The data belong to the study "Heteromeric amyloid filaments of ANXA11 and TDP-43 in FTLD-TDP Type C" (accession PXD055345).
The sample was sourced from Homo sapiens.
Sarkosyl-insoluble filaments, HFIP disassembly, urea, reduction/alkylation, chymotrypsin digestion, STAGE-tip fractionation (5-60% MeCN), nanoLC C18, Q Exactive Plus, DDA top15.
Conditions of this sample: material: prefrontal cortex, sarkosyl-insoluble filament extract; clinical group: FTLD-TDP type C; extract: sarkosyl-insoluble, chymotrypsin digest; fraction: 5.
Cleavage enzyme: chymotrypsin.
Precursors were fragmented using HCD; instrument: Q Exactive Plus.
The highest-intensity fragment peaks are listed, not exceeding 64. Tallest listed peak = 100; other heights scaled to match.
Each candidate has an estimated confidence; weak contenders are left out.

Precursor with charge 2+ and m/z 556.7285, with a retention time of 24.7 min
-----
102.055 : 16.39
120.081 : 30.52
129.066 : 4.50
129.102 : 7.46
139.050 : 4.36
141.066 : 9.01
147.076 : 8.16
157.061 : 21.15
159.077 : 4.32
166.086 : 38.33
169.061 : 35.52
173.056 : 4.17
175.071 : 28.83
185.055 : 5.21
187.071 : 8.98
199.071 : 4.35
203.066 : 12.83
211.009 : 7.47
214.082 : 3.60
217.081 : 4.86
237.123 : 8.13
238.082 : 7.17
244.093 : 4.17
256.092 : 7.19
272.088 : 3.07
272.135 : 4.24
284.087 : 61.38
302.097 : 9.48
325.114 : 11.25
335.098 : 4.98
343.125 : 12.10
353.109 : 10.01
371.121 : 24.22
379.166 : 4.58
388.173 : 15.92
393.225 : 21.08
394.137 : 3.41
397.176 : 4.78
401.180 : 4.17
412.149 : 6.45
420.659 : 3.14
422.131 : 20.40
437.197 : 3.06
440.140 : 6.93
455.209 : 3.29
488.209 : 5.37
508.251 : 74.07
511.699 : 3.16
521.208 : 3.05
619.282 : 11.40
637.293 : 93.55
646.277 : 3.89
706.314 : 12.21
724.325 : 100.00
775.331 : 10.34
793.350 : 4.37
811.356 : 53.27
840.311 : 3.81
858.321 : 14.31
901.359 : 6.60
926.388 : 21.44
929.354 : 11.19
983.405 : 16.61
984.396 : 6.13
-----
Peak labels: y1 +F = 166.09; y2 +A = 237.12; y3 +R = 393.23; y4 +D = 508.25; y5 +E = 637.29; y6 +S = 724.33; y7 +S = 811.36; y8 +D = 926.39; y9 +G = 983.41; b2 +EG = 187.07; b3 +D = 302.10; y5-H2O = 619.28; y6-H2O = 706.31; y7-H2O = 793.35; y7-H2O++ = 397.18; b2-H2O = 169.06; b3-H2O = 284.09; b4-H2O = 371.12; b8-H2O = 858.32; b9-H2O = 929.35; a1 = 102.06; a2 = 159.08; int SS-CO = 147.08; int SS-H2O = 157.06; int GD = 173.06; int SS = 175.07; int DS-H2O = 185.06; int SE-H2O = 199.07; int DS = 203.07; int SE = 217.08; int DR = 272.14; int EDR = 401.18; int SEDR = 488.21; immonium F = 120.08
Best hit: EGDSSEDRAF (very strong)
Mods: none
Chemical formula: C44H65N13O21
Calculated mass: 1111.4418 Da
Error: +0.6 ppm
Share of listed intensity explained: 80%
Bond coverage: 9 of 9
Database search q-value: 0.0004
Protein match: Brevican core protein (BCAN, Q96GW7)
Position in protein: 26-35
Organism: Homo sapiens